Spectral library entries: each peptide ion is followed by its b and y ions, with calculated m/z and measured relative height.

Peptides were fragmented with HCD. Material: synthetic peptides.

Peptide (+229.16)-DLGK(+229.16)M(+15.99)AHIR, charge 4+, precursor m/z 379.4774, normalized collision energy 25
175.119 12 y1
213.135 17 y3^2+
248.653 7 y4^2+
288.203 29 y2
322.171 5 y5^2+
334.202 2 y6^3+
345.197 25 b1
353.209 4 y7^3+
390.904 9 y8^3+
409.902 4 b7^3+
425.262 39 y3
436.784 100 b4^2+
447.597 2 b8^3+
458.281 16 b2
496.299 22 y4
500.800 4 y6^2+
510.302 13 b5^2+
515.303 7 b3
529.311 3 y7^2+
545.820 11 b6^2+
585.853 1 y8^2+
643.334 3 y5

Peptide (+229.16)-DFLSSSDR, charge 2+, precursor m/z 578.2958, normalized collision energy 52
175.119 95 y1
290.146 5 y2
345.197 100 b1
377.178 3 y3
464.210 3 y4
492.266 50 b2
551.242 5 y5
605.350 13 b3
664.326 1 y6
692.382 4 b4
811.394 5 y7

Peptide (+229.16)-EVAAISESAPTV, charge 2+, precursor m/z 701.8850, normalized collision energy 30
219.134 16 y2
316.187 100 y3
359.213 3 b1
387.224 4 y4
458.281 6 b2
529.318 9 b3
600.355 28 b4
713.440 44 b5
800.472 9 b6
929.514 12 b7
1016.546 23 b8
1087.583 25 b9

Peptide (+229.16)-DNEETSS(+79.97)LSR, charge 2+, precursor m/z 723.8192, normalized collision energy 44
175.119 100 y1
262.151 20 y2
345.197 61 b1
375.235 18 y3
459.240 31 b2
588.283 66 b3
717.325 70 b4
818.373 37 b5

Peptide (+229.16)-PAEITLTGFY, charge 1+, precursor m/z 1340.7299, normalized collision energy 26
398.260 9 b2
527.303 35 b3
640.387 58 b4
741.434 62 b5
854.518 83 b6
955.566 100 b7
1012.588 42 b8
1159.656 86 b9

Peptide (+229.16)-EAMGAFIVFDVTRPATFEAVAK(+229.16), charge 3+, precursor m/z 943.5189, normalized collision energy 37
359.213 55 b1
376.276 79 y1
430.250 47 b2
447.313 77 y2
546.381 16 y3
561.290 33 b3
581.837 4 y9^2+
617.418 26 y4
618.312 26 b4
659.888 4 y10^2+
689.349 50 b5
710.411 6 y11^2+
746.461 21 y5
759.946 100 y12^2+
817.459 5 y13^2+
833.945 21 b13^2+
836.417 70 b6
890.993 10 y14^2+
893.529 12 y6
917.990 4 b15^2+
940.528 15 y15^2+
949.501 46 b7
968.514 3 b16^2+
994.577 11 y7
997.070 13 y16^2+
1042.048 3 b17^2+
1048.570 31 b8
1065.614 5 y8
1070.604 16 y17^2+
1106.122 7 y18^2+
1106.569 23 b18^2+
1134.633 27 y19^2+
1142.088 20 b19^2+
1162.667 48 y9
1191.622 19 b20^2+
1195.638 7 b9
1200.153 20 y20^2+
1227.141 11 b21^2+
1235.672 35 y21^2+
1310.665 32 b10
1409.734 5 b11
1510.781 2 b12
1780.979 3 y14
1880.048 3 y15

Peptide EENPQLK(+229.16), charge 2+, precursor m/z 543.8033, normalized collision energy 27
259.092 9 b2
357.739 100 y4^2+
373.135 9 b3
376.276 44 y1
414.761 31 y5^2+
470.188 1 b4
489.360 28 y2
598.247 1 b5
617.418 8 y3
711.331 2 b6
714.471 50 y4
828.514 4 y5

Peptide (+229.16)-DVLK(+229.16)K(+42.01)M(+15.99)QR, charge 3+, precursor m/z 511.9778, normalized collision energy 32
175.119 54 y1
303.178 9 y2
345.197 47 b1
444.266 38 b2
457.807 81 b4^2+
489.292 7 y5^2+
542.860 100 b5^2+
545.834 11 y6^2+
557.350 11 b3
595.368 45 y7^2+
616.378 39 b6^2+
680.407 33 b7^2+